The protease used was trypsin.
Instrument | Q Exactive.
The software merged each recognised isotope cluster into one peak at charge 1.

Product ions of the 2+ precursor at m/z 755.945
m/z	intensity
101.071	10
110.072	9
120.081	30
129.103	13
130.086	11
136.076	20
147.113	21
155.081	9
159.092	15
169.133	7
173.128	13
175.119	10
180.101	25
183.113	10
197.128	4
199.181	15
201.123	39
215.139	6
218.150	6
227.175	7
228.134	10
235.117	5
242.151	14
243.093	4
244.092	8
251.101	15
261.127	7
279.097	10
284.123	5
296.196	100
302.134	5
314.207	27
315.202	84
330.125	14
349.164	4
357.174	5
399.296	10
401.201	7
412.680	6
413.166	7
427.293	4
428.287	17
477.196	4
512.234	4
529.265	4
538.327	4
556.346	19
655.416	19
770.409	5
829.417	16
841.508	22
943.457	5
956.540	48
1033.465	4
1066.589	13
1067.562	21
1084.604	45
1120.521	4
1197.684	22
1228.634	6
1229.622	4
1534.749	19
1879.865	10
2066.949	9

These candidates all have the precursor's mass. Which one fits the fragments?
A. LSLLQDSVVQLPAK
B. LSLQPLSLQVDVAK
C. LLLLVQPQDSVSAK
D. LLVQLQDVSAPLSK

LSLLQDSVVQLPAK, labeled A.

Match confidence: 99%
Fragment annotation:
147.113,y1
218.150,y2
315.202,y3
428.287,y4
556.346,y5
655.416,y6
841.508,y8
956.540,y9
1084.604,y10
1197.684,y11
201.123,b2
314.207,b3
427.293,b4
129.103,y1-H2O
130.086,y1-NH3
183.113,b2-H2O
296.196,b3-H2O
538.327,b5-NH3
173.128,a2
399.296,a4
199.181,internal-LL-CO
227.175,internal-LL
228.134,internal-VQ
242.151,internal-LQ
244.092,internal-QD
284.123,internal-DSV-H2O
302.134,internal-DSV
401.201,internal-DSVV
101.071,immonium Q